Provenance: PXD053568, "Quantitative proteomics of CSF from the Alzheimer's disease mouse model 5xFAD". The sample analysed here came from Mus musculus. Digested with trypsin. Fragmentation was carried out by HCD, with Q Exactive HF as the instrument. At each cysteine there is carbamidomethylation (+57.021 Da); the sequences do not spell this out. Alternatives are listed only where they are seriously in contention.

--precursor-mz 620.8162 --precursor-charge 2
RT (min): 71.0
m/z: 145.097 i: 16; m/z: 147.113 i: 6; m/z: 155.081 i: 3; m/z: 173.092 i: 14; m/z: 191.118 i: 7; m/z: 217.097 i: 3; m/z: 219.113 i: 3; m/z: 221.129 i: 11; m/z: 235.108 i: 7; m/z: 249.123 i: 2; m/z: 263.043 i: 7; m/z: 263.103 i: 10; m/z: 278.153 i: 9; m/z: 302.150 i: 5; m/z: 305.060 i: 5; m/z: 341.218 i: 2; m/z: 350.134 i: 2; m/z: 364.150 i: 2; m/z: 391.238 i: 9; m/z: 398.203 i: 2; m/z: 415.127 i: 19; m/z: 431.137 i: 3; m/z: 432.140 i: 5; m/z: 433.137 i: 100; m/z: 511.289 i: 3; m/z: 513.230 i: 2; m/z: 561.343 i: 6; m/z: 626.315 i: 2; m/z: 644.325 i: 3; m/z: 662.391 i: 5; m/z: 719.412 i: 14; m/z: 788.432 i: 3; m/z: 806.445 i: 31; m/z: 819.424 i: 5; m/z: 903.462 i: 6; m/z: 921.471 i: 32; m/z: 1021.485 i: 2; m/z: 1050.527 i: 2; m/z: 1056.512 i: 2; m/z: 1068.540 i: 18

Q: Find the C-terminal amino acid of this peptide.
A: Lysine, i.e. K.

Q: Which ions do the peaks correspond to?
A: a2 145.097 | y1 147.113 | b2-18 155.081 | b2 173.092 | internal TF-28 221.129 | internal FD-28 235.108 | internal TF 249.123 | internal FD 263.103 | y2 278.153 | b3-18 302.150 | internal FDS 350.134 | internal TFD 364.150 | y3 391.238 | y5 561.343 | y6 662.391 | y7 719.412 | y8-18 788.432 | y8 806.445 | y9-18 903.462 | y9 921.471 | y10-18 1050.527 | y10 1068.540

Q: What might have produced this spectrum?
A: ATFDSGTGLLMK
Match probability: 99%

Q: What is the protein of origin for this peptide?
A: Lysosomal alpha-mannosidase (Man2b1, O09159), residues 615 to 626.

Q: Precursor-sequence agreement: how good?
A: Referenced to the computed m/z of 620.8157, the error is +0.7 ppm.

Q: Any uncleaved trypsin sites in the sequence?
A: No missed cleavages.